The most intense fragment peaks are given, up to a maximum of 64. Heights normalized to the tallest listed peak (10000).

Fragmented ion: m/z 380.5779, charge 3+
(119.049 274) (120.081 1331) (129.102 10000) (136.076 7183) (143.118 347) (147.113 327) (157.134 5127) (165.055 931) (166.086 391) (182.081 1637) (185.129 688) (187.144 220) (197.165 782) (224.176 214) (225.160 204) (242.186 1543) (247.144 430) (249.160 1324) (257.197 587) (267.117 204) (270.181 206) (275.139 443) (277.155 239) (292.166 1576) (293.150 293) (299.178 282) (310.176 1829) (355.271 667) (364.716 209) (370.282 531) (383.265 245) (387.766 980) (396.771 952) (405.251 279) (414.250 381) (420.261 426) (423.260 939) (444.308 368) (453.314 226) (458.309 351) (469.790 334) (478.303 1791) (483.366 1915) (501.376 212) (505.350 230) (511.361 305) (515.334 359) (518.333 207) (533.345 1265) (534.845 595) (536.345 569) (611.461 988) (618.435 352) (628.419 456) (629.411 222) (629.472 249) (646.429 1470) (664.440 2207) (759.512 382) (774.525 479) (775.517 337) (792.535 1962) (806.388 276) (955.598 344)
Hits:
1) ALYKKILKY, probability 99%
Calculated mass: 1138.7114 Da | Precursor mass error: +0.4 ppm | Cleavages seen: 8 of 8 | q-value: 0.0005 | Source protein: Ras-related protein Rab-20 (RAB20, Q9NX57) | Taxon: Homo sapiens | Order taken from the database: none
Fragment matches: y1 = 182.08, y2 = 310.18, y3 = 423.26, y4 = 536.35, y5 = 664.44, y6 = 792.54, y6++ = 396.77, y7 = 955.60, y7++ = 478.30, y8++ = 534.85, b2 = 185.13, y2-H2O = 292.17, y2-NH3 = 293.15, y3-H2O = 405.25, y4-H2O = 518.33, y7-NH3++ = 469.79, a2 = 157.13, internal KI = 242.19, internal LY-CO = 249.16, internal KK = 257.20, internal LY = 277.16, internal KIL = 355.27, internal KKI = 370.28, internal YKK = 420.26, internal KKIL = 483.37, internal LYKK = 533.35, imm Y = 136.08

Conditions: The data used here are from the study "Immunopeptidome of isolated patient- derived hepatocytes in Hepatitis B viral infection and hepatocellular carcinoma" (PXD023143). Biological source: Homo sapiens. The experiment did not involve protease digestion of the sample. Fragment spectra were generated by HCD and measured on Orbitrap Fusion Lumos.